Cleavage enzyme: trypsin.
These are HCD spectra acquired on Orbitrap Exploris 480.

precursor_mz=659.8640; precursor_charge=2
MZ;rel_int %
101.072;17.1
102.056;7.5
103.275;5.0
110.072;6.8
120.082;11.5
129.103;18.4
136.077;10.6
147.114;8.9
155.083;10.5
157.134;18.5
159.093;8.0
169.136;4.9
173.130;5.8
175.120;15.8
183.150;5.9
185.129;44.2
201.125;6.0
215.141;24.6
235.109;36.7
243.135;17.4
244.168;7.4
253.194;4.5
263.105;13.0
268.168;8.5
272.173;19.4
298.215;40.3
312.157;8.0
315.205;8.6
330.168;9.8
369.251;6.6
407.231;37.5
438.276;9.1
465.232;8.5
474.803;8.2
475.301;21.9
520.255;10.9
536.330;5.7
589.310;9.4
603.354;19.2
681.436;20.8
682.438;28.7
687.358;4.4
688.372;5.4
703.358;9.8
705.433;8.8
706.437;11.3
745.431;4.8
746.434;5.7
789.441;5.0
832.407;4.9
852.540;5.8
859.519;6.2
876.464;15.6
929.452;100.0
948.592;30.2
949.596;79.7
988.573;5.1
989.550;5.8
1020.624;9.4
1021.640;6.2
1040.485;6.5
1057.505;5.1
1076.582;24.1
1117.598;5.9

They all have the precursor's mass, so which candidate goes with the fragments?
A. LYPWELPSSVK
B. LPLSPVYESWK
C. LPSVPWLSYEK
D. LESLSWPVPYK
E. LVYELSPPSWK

D.

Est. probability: 99%
Peak assignments: 102.056 immonium E, 129.103 y1-H2O, 136.077 immonium Y, 147.114 y1, 159.093 immonium W, 215.141 a2, 243.135 b2, 312.157 b3-H2O, 330.168 b3, 407.231 y3, 603.354 y5, 789.441 y6, 876.464 y7, 989.550 y8, 1076.582 y9
Probable co-eluting peptide: ALLAPGLPGIVAPK [z=2] - 185.129 b2, 244.168 y2, 298.215 b3, 315.205 y3, 369.251 b4, 681.436 y7, 948.592 y10